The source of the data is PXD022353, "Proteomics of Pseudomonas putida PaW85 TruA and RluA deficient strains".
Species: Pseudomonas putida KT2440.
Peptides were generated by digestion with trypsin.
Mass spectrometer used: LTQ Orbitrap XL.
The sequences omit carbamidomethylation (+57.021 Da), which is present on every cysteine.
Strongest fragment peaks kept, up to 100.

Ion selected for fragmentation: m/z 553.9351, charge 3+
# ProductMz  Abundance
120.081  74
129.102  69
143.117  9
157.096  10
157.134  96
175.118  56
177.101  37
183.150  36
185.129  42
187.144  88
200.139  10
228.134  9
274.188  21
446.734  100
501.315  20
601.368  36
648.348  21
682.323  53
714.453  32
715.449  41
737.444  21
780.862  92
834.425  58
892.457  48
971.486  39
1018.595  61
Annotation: a2 129.102; b2 157.096; y1 175.118; y6 648.348; y14++ 780.862; y7 834.425; y8 971.486
Best candidate: VGGGTMWHWMGTALR (high, 90%)
Elemental formula: C74H110N22O18S2
Calculated monoisotopic mass: 1658.7810 Da
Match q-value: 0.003
Protein: Dehydrogenase subunit (PP_1661, Q88MB3)
Residues: 122-136
Organism: Pseudomonas putida
Measured neutral mass: 1658.783 Da
Stretches of unproven order: G3-W7, M10-L14